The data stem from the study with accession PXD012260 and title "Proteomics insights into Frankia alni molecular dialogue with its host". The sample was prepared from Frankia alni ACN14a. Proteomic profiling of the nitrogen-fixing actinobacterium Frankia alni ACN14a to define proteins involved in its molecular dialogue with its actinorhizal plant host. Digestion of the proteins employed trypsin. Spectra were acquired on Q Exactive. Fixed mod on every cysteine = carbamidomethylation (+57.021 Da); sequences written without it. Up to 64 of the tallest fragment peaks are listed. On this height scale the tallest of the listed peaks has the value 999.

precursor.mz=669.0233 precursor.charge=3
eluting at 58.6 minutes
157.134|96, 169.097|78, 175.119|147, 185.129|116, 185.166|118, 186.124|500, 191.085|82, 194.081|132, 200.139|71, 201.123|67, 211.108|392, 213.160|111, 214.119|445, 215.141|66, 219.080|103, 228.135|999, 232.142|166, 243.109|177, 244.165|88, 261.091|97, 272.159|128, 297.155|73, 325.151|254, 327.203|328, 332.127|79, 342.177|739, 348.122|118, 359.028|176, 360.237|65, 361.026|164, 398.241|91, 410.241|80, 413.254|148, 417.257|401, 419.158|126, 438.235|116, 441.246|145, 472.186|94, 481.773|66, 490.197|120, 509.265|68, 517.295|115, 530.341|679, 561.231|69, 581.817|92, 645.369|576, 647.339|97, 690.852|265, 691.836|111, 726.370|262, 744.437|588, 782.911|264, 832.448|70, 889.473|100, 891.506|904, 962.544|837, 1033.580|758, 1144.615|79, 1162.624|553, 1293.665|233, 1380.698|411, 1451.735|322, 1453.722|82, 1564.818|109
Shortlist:
1. VQNVLASMEAAFVDIGKGR [near certain]
Elemental formula: C87H145N25O27S
Theoretical neutral mass: 2004.0462 Da
Mass error: +0.9 ppm
Share of listed intensity explained: 90%
Backbone bonds with an ion: 17 of 18
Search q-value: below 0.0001
Species: Frankia alni
Residues whose order the peaks leave open: V1-Q2
Matched peaks: b2 = 228.135, y8 = 891.506, y9 = 962.544, y10 = 1033.580, b3 = 342.177, y5 = 530.341, y7 = 744.437, y6 = 645.369, y11 = 1162.624, internal-GK = 186.124, internal-NV = 214.119, y13 = 1380.698, y4 = 417.257, b2-NH3 = 211.108, internal-NVL = 327.203, y14 = 1451.735, y13++ = 690.852, y15++ = 782.911, y14++ = 726.370, b3-NH3 = 325.151, y12 = 1293.665, internal-QN = 243.109, y2 = 232.142, a4 = 413.254, y1 = 175.119, b4 = 441.246, internal-LAS = 272.159, internal-ASME = 419.158, internal-SME = 348.122, internal-VL-CO = 185.166, internal-LA = 185.129, y10++ = 517.295, internal-VL = 213.160, y15 = 1564.818, internal-SM = 219.080, y17++ = 889.473, y12++ = 647.339, internal-ME = 261.091, internal-LA-CO = 157.134, y11++ = 581.817, internal-NVLA = 398.241, internal-SM-CO = 191.085, internal-MEA = 332.127, y11-H2O = 1144.615, a2 = 200.139, y16++ = 832.448, y9++ = 481.773, y3 = 360.237